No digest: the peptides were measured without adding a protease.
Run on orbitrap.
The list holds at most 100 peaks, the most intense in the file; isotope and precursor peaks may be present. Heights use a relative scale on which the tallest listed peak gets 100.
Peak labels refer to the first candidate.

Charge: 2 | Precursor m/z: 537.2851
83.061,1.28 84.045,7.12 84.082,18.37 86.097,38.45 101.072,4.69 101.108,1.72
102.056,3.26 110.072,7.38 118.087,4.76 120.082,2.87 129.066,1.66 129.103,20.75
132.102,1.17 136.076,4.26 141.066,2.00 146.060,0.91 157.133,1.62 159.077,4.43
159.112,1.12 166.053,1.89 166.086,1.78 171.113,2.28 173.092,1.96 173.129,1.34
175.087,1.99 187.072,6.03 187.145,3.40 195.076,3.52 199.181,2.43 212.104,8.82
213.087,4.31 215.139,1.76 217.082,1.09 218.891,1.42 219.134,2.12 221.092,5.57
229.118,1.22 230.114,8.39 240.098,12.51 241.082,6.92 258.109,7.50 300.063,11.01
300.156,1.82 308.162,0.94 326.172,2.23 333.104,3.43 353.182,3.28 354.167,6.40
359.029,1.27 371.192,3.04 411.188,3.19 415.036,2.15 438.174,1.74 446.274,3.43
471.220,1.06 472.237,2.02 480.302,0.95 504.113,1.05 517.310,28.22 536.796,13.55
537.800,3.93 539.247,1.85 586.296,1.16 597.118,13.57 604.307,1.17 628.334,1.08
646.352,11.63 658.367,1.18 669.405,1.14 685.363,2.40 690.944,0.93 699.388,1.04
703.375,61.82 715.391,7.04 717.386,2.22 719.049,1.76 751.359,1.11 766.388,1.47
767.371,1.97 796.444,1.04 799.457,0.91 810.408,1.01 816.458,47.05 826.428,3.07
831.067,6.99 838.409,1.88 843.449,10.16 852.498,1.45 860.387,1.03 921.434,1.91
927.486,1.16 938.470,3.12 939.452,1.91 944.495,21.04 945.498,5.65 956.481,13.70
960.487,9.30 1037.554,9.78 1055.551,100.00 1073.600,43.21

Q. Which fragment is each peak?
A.
- 84.05: E-18 immonium
- 86.10: L/I immonium
- 101.07: a1
- 102.06: E immonium
- 118.09: y1
- 159.08: int. GE-28
- 171.11: int. LG
- 173.09: int. AT
- 187.07: int. GE
- 219.13: y2
- 230.11: a2
- 240.10: b2-18
- 241.08: b2-17
- 258.11: b2
- 300.16: int. ELG
- 353.18: b3-18
- 354.17: b3-17
- 371.19: b3
- 411.19: b4-17
- 446.27: y4
- 517.31: y5
- 539.25: b5-18
- 646.35: y6
- 685.36: y7-18
- 703.38: y7
- 766.39: b7-18
- 767.37: b7-17
- 816.46: y8
- 838.41: b8-17
- 927.49: y9-18
- 938.47: b9-18
- 939.45: b9-17
- 956.48: b9

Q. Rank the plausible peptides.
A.
* QELGEARATV (0.99)

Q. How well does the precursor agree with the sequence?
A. The m/z calculates to 537.2829, so the error is +4.1 ppm.

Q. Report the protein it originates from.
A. Prefoldin subunit 6 (PFDN6, O15212), residues 67 to 76.